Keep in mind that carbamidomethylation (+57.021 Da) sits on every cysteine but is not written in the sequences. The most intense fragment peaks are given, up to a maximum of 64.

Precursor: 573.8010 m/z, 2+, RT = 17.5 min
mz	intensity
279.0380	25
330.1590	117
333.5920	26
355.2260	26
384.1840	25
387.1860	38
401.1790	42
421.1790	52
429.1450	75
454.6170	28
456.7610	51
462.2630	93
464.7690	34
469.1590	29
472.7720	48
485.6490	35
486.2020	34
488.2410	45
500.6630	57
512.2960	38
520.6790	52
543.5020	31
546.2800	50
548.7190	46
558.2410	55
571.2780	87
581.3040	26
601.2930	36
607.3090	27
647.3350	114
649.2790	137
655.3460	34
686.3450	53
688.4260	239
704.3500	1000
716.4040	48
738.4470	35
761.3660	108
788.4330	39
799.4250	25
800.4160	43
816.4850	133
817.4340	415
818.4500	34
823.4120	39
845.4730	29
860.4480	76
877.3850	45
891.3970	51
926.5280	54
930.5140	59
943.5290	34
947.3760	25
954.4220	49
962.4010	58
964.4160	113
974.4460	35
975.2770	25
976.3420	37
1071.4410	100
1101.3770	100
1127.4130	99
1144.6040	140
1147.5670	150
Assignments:
330.1590,b3
456.7610,y9-H2O^2
546.2800,y5
647.3350,y6
686.3450,y7-H2O
704.3500,y7
799.4250,y8-H2O
800.4160,b8
817.4340,y8
930.5140,y9
Proposed sequence: TDILGTAQAEK, almost certain, 99%
Molecular formula: C48H83N13O19; Precursor error: -4.7 ppm; Share of listed intensity explained: 38%; Backbone bonds with an ion: 6 of 10; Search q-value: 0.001; Organism: Periconia digitata

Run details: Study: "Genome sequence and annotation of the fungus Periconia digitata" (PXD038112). The specimen is from Periconia digitata. Sample details: strain: Y3 (CNCM I-4278); material: mycelium. Cleavage enzyme: trypsin. MS used: timsTOF Pro.